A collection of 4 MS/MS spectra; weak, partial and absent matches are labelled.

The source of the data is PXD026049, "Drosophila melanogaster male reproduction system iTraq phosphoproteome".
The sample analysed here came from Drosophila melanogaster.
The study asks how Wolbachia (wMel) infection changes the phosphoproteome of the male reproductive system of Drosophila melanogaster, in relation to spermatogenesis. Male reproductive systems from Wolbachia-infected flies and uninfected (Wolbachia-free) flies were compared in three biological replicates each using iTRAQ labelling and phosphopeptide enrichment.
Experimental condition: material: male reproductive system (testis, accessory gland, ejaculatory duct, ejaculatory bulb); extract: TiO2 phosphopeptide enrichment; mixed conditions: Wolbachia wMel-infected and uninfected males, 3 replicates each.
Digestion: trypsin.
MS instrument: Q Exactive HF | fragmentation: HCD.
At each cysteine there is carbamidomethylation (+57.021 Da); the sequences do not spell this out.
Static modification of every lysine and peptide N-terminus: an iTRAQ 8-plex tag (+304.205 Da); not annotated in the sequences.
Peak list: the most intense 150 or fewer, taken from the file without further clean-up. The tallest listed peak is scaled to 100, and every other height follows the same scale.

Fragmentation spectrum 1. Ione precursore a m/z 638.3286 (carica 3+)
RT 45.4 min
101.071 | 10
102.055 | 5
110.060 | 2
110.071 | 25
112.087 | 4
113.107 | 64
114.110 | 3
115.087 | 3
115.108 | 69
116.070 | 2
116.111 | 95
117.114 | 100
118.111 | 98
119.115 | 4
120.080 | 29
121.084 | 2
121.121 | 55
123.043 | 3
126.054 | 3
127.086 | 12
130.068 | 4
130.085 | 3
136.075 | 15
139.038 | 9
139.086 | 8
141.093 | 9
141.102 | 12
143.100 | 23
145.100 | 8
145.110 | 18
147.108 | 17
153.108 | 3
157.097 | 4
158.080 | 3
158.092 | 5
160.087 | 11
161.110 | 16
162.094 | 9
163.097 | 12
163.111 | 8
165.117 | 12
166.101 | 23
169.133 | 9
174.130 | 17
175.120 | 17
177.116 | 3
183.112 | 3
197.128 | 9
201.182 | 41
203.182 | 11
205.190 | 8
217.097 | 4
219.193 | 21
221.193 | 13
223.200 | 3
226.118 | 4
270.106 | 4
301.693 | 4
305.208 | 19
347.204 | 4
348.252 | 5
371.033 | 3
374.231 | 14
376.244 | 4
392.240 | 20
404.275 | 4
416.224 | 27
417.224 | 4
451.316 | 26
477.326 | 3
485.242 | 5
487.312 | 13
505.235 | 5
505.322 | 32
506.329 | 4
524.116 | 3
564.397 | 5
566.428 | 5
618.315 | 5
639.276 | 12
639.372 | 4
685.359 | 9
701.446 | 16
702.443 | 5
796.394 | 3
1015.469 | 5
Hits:
1. SIPVVSDQSLS[+79.9663]PGSR | 0.95
Measured neutral mass: 1911.964 Da
Fragment annotation: imm. Q 101.07, imm. R-NH3 112.09, reporter 113.11, reporter 114.11, reporter 115.11, reporter 116.11, reporter 117.11, reporter 118.11, reporter 119.12, reporter 121.12, y1-NH3 158.09, y3^2 160.09, y1 175.12, whole tag 305.21, b1 392.24, y4 416.22, y4 iso1 417.22, a2 477.33, y5-H3PO4 485.24, b2-H2O 487.31, b2 505.32, b2 iso1 506.33, y7-H3PO4 685.36, b4 701.45, b4 iso1 702.44, y10-H3PO4 1015.47

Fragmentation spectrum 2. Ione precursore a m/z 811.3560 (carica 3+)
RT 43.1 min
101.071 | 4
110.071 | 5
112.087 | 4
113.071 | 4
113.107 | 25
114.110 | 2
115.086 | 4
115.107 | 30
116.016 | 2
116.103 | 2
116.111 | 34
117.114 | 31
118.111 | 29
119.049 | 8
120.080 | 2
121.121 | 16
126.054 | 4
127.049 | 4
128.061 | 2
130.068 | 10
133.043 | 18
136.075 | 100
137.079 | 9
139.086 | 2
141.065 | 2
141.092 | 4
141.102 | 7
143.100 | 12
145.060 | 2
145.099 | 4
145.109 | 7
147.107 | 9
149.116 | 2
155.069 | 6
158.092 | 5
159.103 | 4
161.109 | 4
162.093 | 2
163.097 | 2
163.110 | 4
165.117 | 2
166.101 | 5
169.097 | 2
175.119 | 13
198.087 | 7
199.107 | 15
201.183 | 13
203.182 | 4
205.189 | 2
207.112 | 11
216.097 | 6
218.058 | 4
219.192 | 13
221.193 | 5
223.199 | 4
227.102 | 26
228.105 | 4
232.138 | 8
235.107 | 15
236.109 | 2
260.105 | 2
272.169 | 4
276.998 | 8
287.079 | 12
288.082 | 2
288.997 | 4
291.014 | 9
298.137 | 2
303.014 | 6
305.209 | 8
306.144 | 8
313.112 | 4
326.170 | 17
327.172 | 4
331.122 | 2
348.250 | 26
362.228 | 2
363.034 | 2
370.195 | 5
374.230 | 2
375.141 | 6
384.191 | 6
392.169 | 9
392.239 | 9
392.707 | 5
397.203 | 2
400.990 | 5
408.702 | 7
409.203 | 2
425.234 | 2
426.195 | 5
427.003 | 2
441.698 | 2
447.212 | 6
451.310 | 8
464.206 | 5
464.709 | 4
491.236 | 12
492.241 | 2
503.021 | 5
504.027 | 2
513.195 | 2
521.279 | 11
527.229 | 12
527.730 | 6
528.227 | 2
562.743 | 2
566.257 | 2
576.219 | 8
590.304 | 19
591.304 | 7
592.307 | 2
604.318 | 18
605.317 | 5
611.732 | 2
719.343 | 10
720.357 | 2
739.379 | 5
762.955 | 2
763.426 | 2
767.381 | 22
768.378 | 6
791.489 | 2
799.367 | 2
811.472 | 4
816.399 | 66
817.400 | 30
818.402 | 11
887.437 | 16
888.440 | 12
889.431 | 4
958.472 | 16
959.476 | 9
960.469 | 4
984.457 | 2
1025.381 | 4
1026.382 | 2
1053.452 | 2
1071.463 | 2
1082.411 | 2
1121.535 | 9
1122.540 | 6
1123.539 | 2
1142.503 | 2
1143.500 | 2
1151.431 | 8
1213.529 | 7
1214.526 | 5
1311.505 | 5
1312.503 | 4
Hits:
1. SET[+79.9663]YCGSAAYAAPEVVCGR | 0.98
Protein match: AT25266p (Tssk, Q9VE58)
Taxon: Drosophila melanogaster
Measured neutral mass: 2431.046 Da
Fragment annotation: imm. R-NH3 112.09, reporter 113.11, reporter 114.11, reporter 115.11, reporter 116.10, reporter 116.11, reporter 117.11, reporter 118.11, reporter 121.12, int. GS-H2O 127.05, imm. C(cam) 133.04, imm. Y 136.08, imm. Y iso1 137.08, int. AP-CO 141.10, int. GS 145.06, y1-NH3 158.09, int. AP 169.10, y1 175.12, int. GSA-H2O 198.09, int. PE-CO 199.11, int. AY-CO 207.11, int. GSA 216.10, int. CG 218.06, int. PE 227.10, int. PE iso1 228.11, y2 232.14, int. AY 235.11, int. AY iso1 236.11, int. VC 260.11, int. APE 298.14, whole tag 305.21, int. AAY 306.14, int. PEV 326.17, int. PEV iso1 327.17, y3-NH3 375.14, y3 392.17, b1 392.24, int. APEV 397.20, y7^2 408.70, y7^2 iso1 409.20, int. PEVV 425.23, y4 491.24, y4 iso1 492.24, b2 521.28, y5 590.30, y5 iso1 591.30, y5 iso2 592.31, b3-H3PO4 604.32, b3-H3PO4 iso1 605.32, y6 719.34, b4-H3PO4 767.38, b4-H3PO4 iso1 768.38, y7-NH3 799.37, y7 816.40, y7 iso1 817.40, y7 iso2 818.40, y8 887.44, y8 iso1 888.44, y9 958.47, y9 iso1 959.48, b5 1025.38, b5 iso1 1026.38, b7-H3PO4 1071.46, b6 1082.41, y10 1121.54, y10 iso1 1122.54, y10 iso2 1123.54, b8-H3PO4 1142.50, b8-H3PO4 iso1 1143.50, b7-H2O 1151.43, b9-H3PO4 1213.53, b9-H3PO4 iso1 1214.53, b9 1311.51, b9 iso1 1312.50

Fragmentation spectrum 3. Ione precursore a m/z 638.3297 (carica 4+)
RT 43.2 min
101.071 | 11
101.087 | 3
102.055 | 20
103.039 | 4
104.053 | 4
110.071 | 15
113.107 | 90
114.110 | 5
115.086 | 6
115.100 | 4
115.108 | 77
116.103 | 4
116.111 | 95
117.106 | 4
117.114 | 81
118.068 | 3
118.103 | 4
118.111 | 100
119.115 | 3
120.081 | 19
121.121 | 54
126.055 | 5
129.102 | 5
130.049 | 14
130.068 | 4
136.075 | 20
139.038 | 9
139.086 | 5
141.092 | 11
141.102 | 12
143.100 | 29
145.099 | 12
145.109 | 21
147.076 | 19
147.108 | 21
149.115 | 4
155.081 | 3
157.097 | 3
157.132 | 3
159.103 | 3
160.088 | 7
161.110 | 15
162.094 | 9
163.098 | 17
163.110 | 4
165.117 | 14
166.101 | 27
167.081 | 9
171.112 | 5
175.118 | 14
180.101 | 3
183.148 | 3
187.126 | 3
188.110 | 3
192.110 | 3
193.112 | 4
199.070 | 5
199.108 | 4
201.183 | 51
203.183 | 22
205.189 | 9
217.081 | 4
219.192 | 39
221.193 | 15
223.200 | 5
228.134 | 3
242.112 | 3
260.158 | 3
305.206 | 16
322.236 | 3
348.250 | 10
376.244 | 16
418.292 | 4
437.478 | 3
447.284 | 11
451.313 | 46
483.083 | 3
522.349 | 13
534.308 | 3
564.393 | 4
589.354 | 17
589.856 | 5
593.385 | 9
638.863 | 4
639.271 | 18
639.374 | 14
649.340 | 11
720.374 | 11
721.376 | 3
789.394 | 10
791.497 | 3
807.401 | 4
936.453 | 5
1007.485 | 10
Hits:
1. AASDASEALGSGSALS[+79.9663]PTAAK | 0.60
2. AASDASEALGS[+79.9663]GSALSPTAAK | 0.20
3. AASDASEALGSGS[+79.9663]ALSPTAAK | 0.15
Measured neutral mass: 2549.290 Da
Fragment annotation (top candidate): imm. E 102.06, reporter 113.11, reporter 114.11, reporter 115.11, reporter 116.10, reporter 116.11, reporter 117.11, reporter 117.11, reporter 118.10, reporter 118.11, reporter 119.12, reporter 121.12, whole tag 305.21, a1 348.25, b1 376.24, b2 447.28, y1 451.31, y2 522.35, b3 534.31, y3 593.39, b4 649.34, b5 720.37, b5 iso1 721.38, b6-H2O 789.39, y5 791.50, b6 807.40, b7 936.45, b8 1007.49

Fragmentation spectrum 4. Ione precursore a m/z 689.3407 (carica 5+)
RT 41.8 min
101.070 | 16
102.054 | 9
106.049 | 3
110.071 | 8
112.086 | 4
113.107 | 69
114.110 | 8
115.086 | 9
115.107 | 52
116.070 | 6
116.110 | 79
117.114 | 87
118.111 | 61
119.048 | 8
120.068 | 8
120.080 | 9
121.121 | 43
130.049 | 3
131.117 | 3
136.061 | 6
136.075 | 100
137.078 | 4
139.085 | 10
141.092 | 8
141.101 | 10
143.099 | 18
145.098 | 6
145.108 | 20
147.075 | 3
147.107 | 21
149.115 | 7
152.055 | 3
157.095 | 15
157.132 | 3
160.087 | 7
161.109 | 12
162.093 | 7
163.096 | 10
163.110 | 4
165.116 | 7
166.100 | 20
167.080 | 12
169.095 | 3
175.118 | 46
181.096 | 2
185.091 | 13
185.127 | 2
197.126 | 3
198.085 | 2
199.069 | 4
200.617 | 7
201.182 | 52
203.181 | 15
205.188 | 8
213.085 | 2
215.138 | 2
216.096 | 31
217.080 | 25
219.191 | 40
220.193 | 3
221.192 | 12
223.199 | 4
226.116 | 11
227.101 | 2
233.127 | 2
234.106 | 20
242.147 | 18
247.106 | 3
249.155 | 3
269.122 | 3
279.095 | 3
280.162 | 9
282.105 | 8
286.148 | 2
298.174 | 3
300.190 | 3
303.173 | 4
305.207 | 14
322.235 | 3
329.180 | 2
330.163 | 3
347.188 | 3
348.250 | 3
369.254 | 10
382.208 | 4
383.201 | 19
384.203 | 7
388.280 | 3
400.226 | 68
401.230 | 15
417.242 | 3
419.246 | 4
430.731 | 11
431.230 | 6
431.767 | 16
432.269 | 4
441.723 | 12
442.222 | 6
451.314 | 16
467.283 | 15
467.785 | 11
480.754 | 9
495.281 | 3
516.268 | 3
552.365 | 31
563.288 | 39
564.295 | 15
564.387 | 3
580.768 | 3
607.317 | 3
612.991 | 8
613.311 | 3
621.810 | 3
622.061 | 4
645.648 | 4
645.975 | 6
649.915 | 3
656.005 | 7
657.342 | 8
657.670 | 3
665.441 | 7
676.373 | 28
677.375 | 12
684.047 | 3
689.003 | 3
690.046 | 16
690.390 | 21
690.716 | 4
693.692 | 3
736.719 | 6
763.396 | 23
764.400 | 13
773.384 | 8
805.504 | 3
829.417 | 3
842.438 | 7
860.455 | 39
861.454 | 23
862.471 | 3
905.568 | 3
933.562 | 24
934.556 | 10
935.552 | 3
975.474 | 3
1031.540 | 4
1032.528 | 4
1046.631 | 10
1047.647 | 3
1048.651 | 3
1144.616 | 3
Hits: unassigned
Measured neutral mass: 3441.667 Da